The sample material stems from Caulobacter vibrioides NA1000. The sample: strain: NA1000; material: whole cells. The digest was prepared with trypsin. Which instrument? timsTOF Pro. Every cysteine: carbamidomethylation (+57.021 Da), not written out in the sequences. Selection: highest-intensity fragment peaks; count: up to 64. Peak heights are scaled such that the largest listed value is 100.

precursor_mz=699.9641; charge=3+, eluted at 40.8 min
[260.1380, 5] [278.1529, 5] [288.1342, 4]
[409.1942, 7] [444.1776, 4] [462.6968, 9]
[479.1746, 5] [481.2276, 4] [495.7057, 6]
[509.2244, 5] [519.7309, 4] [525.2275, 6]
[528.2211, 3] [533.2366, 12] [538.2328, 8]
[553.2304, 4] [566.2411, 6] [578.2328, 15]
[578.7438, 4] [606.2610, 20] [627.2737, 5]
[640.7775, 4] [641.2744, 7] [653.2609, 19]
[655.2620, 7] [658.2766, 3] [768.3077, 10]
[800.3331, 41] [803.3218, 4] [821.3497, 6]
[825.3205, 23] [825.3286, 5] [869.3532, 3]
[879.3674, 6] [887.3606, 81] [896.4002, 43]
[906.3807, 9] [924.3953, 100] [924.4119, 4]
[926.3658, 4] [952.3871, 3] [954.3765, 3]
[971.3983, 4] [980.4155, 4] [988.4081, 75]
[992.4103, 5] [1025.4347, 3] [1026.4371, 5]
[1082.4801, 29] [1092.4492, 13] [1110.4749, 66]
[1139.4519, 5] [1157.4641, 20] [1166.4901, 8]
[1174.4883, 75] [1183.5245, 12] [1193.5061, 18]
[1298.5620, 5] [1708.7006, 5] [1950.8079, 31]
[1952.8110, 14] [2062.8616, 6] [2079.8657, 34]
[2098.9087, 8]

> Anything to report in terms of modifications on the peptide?
No, none to report.

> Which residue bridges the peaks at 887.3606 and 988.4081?
The spacing of 101.0475 matches threonine (T), whose residue mass is 101.0477.

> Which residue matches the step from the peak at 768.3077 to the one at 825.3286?
The gap comes to 57.0209. The residue that fits is glycine (G), residue mass 57.0215.

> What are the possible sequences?
GQWHGSDGVWTSFDEMMK (99%)

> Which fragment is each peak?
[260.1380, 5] [internal WT-CO] [278.1529, 5] [y2] [288.1342, 4] [internal WT]
[409.1942, 7] [y3] [444.1776, 4] [y7++] [462.6968, 9] [b9++]
[479.1746, 5] [internal SFDE] [481.2276, 4] [a4] [495.7057, 6] [n/a]
[509.2244, 5] [b4] [519.7309, 4] [n/a] [525.2275, 6] [n/a]
[528.2211, 3] [n/a] [533.2366, 12] [n/a] [538.2328, 8] [y4]
[553.2304, 4] [n/a] [566.2411, 6] [b5] [578.2328, 15] [n/a]
[578.7438, 4] [y9-H2O++] [606.2610, 20] [b11++] [627.2737, 5] [n/a]
[640.7775, 4] [b12-H2O++] [641.2744, 7] [b12-NH3++] [653.2609, 19] [y5]
[655.2620, 7] [n/a] [658.2766, 3] [n/a] [768.3077, 10] [b7]
[800.3331, 41] [y6] [803.3218, 4] [n/a] [821.3497, 6] [n/a]
[825.3205, 23] [n/a] [825.3286, 5] [b8] [869.3532, 3] [y7-H2O]
[879.3674, 6] [n/a] [887.3606, 81] [y7] [896.4002, 43] [a9]
[906.3807, 9] [b9-H2O] [924.3953, 100] [b9] [924.4119, 4] [n/a]
[926.3658, 4] [n/a] [952.3871, 3] [n/a] [954.3765, 3] [n/a]
[971.3983, 4] [y8-NH3] [980.4155, 4] [n/a] [988.4081, 75] [y8]
[992.4103, 5] [n/a] [1025.4347, 3] [n/a] [1026.4371, 5] [n/a]
[1082.4801, 29] [a10] [1092.4492, 13] [b10-H2O] [1110.4749, 66] [b10]
[1139.4519, 5] [n/a] [1157.4641, 20] [y9-NH3] [1166.4901, 8] [n/a]
[1174.4883, 75] [y9] [1183.5245, 12] [n/a] [1193.5061, 18] [b11-H2O]
[1298.5620, 5] [b12] [1708.7006, 5] [y15-H2O] [1950.8079, 31] [n/a]
[1952.8110, 14] [n/a] [2062.8616, 6] [n/a] [2079.8657, 34] [n/a]
[2098.9087, 8] [n/a]

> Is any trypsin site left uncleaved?
Count: 0.